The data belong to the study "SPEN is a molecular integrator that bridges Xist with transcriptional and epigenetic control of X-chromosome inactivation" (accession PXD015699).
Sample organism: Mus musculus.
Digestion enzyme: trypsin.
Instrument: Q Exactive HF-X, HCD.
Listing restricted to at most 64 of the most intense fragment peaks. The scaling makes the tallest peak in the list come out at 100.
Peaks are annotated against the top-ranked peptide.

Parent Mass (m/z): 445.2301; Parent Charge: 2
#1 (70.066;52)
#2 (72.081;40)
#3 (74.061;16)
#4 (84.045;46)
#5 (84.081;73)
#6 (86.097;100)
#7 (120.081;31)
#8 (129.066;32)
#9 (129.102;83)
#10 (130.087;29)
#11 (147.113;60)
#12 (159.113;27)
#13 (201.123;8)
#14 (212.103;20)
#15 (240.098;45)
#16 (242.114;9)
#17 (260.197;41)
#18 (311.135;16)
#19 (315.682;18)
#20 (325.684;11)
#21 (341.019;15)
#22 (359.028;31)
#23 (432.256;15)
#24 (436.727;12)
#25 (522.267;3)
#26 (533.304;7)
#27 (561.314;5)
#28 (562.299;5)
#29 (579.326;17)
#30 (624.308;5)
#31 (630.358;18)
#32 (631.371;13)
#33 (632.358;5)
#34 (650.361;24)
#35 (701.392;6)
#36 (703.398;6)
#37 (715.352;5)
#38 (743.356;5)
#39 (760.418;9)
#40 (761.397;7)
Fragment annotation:
| m/z | ion |
|---|---|
| 84.045 | a1 |
| 84.081 | imm(K-NH3) |
| 120.081 | imm(F) |
| 129.102 | y1-H2O |
| 130.087 | y1-NH3 |
| 147.113 | y1 |
| 212.103 | a2 |
| 240.098 | b2 |
| 311.135 | b3 |
| 325.684 | y5++ |
| 432.256 | y3 |
| 561.314 | y4-H2O |
| 562.299 | y4-NH3 |
| 579.326 | y4 |
| 650.361 | y5 |
| 761.397 | y6-NH3 |
Peptide call: (pyro)-QQAFREK (99%)
PTMs: cyclisation to pyroglutamate on the N-terminus; Error: +0.3 ppm; Matched intensity: 50%; Bond coverage: 4 of 6; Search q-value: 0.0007; Source protein: F-box-like/WD repeat-containing protein TBL1X (Tbl1x, Q9QXE7); Taxon: Mus musculus; Order not fixed by the main ion series: Q1-Q2, R5-E6